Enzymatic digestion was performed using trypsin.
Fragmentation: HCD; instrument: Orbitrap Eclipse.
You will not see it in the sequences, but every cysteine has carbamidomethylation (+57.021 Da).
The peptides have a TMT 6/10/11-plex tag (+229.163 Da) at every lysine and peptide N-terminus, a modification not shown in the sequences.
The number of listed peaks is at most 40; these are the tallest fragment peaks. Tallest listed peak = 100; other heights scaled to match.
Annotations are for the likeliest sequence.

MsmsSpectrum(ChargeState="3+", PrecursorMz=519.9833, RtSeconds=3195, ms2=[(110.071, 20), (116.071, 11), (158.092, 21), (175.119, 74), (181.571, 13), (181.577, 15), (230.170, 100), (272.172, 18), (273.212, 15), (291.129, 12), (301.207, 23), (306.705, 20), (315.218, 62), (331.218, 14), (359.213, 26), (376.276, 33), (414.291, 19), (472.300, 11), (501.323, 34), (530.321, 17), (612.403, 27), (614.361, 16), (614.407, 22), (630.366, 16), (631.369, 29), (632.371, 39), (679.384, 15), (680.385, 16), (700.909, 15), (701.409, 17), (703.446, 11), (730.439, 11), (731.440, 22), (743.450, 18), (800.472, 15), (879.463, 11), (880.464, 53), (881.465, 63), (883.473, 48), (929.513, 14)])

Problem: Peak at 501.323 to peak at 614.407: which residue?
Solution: The peaks are 113.084 apart, matching leucine or isoleucine (L/I) with residue mass 113.084.

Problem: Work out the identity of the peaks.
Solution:
ion	m/z
tag ion	230.170
a1	273.212
b1	301.207
y3-17^2+	306.705
y3^2+	315.218
y1	376.276
b2	414.291
b3	501.323
y3-17	612.403
b4	614.407
b5	743.450
b6	800.472
b7	929.513

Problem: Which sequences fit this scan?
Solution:
- AISLEGEPRK (prob. 99%)

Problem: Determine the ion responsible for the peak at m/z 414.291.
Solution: The identity of the m/z 414.291 peak is b2: the first 2 residues (AI), charge 1+.